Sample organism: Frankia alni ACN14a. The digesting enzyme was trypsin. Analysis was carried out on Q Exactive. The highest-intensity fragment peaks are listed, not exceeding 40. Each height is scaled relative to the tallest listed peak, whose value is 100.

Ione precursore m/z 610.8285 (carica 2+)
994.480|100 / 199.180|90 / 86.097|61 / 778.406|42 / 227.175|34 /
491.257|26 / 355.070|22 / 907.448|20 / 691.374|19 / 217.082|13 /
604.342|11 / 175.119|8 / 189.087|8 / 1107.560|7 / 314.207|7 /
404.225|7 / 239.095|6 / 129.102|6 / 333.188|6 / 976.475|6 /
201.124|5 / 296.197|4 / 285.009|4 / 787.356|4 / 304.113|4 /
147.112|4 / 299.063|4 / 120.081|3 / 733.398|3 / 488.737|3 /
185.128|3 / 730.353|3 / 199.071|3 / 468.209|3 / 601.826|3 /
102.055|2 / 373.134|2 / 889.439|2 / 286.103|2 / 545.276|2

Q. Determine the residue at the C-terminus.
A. Residue: arginine (R).

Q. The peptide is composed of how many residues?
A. The peptide has 12 residues.

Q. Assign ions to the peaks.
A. {"175.12": "y1", "333.19": "y3", "404.23": "y4", "491.26": "y5", "604.34": "y6", "691.37": "y7", "778.41": "y8", "907.45": "y9", "994.48": "y10", "1107.56": "y11", "227.18": "b2", "314.21": "b3", "889.44": "y9-H2O", "976.48": "y10-H2O", "488.74": "y10-H2O^2", "545.28": "y11-H2O^2", "296.20": "b3-H2O", "199.18": "a2", "601.83": "precursor-H2O^2", "189.09": "internal-SE-CO", "199.07": "internal-SE-H2O", "201.12": "internal-LS", "217.08": "internal-SE", "286.10": "internal-SES-H2O", "304.11": "internal-SES", "86.10": "imm. L/I", "102.06": "imm. E"}

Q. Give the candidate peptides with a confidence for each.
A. {"LLSESSISAGTR": 0.99}

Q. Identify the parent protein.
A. Alanine--tRNA ligase (alaS, Q0RF65), residues 684 to 695.